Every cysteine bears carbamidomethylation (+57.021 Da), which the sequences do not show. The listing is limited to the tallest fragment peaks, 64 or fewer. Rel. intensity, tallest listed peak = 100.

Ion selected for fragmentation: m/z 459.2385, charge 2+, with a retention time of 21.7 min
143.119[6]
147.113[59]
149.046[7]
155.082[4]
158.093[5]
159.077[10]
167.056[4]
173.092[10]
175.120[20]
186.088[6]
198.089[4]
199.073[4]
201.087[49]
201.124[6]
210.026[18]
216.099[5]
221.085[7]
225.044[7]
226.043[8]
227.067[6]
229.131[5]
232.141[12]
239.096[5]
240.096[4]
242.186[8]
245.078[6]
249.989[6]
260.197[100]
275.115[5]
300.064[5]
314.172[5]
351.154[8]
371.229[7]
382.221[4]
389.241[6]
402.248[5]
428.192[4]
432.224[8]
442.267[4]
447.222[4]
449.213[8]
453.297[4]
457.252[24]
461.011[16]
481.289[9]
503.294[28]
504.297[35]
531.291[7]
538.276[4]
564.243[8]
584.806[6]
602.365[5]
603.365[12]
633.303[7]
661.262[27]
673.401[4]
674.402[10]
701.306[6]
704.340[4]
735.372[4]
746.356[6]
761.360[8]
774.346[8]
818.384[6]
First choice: EDAVTQVR
Reliability: fairly confident, 90%
Other candidates: none found
Modified residues: none; Molecular formula: C37H64N12O15; Mass error: +1.1 ppm; Share of listed intensity explained: 11%; Backbone bonds with an ion: 5 of 7; From protein: Uncharacterized protein (CHLRE_10g452450v5, A0A2K3DB95); Measured neutral mass: 916.462 Da; Stretches of unproven order: E1-D2, Q6-V7
Fragment assignments:
143.119[6] = unassigned
147.113[59] = unassigned
149.046[7] = unassigned
155.082[4] = unassigned
158.093[5] = y1-NH3
159.077[10] = unassigned
167.056[4] = unassigned
173.092[10] = unassigned
175.120[20] = y1
186.088[6] = unassigned
198.089[4] = unassigned
199.073[4] = unassigned
201.087[49] = unassigned
201.124[6] = unassigned
210.026[18] = unassigned
216.099[5] = unassigned
221.085[7] = unassigned
225.044[7] = unassigned
226.043[8] = unassigned
227.067[6] = b2-H2O
229.131[5] = unassigned
232.141[12] = unassigned
239.096[5] = unassigned
240.096[4] = unassigned
242.186[8] = unassigned
245.078[6] = b2
249.989[6] = unassigned
260.197[100] = unassigned
275.115[5] = unassigned
300.064[5] = unassigned
314.172[5] = unassigned
351.154[8] = unassigned
371.229[7] = unassigned
382.221[4] = unassigned
389.241[6] = unassigned
402.248[5] = y3
428.192[4] = unassigned
432.224[8] = unassigned
442.267[4] = unassigned
447.222[4] = unassigned
449.213[8] = unassigned
453.297[4] = unassigned
457.252[24] = unassigned
461.011[16] = unassigned
481.289[9] = unassigned
503.294[28] = y4
504.297[35] = unassigned
531.291[7] = unassigned
538.276[4] = unassigned
564.243[8] = unassigned
584.806[6] = unassigned
602.365[5] = y5
603.365[12] = unassigned
633.303[7] = unassigned
661.262[27] = unassigned
673.401[4] = y6
674.402[10] = unassigned
701.306[6] = unassigned
704.340[4] = unassigned
735.372[4] = unassigned
746.356[6] = unassigned
761.360[8] = unassigned
774.346[8] = unassigned
818.384[6] = unassigned

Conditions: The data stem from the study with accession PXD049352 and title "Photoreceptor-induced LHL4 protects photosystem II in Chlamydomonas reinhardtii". Organism(s): Chlamydomonas reinhardtii. The sample was digested using trypsin. MS instrument: Orbitrap Exploris 480.